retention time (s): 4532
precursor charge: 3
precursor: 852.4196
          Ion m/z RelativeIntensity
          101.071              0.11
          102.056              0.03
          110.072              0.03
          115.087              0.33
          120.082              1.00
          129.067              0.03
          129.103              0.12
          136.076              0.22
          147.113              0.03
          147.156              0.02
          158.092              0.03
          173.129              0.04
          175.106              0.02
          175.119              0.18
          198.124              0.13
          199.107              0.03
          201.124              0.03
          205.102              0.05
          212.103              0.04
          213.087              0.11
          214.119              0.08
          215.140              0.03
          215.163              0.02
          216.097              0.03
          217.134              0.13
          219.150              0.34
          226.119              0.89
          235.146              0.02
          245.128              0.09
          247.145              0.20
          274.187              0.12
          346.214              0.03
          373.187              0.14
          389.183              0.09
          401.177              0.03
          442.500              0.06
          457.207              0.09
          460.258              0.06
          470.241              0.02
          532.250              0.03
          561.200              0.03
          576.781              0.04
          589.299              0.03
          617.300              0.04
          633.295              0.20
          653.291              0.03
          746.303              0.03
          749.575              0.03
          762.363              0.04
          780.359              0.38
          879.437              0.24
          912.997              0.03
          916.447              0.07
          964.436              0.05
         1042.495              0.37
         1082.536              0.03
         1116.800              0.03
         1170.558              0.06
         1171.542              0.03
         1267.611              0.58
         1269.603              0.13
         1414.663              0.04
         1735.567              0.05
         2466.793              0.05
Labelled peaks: Imm-Q (101.071), Imm-E (102.056), Imm-F (120.082), Imm-Y (136.076), y1-NH3 (158.092), y1 (175.119), int(PQ-CO) (198.124), int(NP) (212.103), int(PD) (213.087), int(VN) (214.119), int(TN) (216.097), int(PF-CO) (217.134), a2 (219.150), int(PQ) (226.119), int(PF) (245.128), b2 (247.145), b3 (346.214), int(FPQ) (373.187), int(PQY) (389.183), y3-NH3 (401.177), int(PDPF) (457.207), b4 (460.258), int(PFPQ) (470.241), y4 (532.250), y9-H2O++ (576.781), y5 (633.295), y6-H2O (762.363), y6 (780.359), y7 (879.437), b8 (916.447), y8 (1042.495), y9 (1170.558), y10 (1267.611), y11 (1414.663)
Assignment: FVVNPDPFPQFPQYVFTNNER
Probability correct: 99%
Mods: none | Monoisotopic mass: 2554.2281 Da | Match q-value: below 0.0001 | Order not fixed by the main ion series: F1-V2, P5-F8, P9-Q10, N18-E20

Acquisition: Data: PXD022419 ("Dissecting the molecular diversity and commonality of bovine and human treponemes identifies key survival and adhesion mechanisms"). Proteins were proteolysed with trypsin. Measurements were performed with Q Exactive as the instrument.